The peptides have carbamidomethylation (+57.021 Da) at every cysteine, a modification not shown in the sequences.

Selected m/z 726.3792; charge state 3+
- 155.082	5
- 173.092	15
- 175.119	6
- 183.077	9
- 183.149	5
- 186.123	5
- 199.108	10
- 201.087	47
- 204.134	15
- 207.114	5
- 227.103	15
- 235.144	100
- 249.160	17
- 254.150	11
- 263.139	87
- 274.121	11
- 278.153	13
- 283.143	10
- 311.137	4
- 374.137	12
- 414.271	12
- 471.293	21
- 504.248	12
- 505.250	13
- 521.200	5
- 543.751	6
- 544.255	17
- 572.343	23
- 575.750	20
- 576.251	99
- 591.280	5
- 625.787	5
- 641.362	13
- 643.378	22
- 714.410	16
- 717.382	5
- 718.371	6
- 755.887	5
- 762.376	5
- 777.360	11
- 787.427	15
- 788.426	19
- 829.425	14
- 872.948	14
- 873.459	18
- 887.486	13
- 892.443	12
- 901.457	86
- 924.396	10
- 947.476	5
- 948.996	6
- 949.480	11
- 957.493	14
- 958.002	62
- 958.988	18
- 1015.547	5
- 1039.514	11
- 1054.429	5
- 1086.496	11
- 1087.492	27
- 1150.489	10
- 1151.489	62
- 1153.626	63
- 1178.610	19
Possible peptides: {"VYIGSFNDKPINEAATGPVGK": "high, 90%"}
Mods: none | Calculated monoisotopic mass: 2176.1164 Da | Explained intensity: 47% | Backbone bonds with an ion: 8 of 20 | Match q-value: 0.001
What each peak is:
y2: 204.134
y12: 1153.626
y13++: 641.362
y15++: 755.887
y17++: 872.948
y18++: 901.457
y19++: 958.002
y20++: 1039.514
b2: 263.139
y2-H2O: 186.123
y18-H2O++: 892.443
y19-H2O++: 948.996
y19-NH3++: 949.480
b9-NH3++: 504.248
a2: 235.144
GP internal: 155.082
AT internal: 173.092
EA-H2O internal: 183.077
EA internal: 201.087
GPV internal: 254.150

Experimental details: Digest: trypsin. Instrument | Q Exactive HF.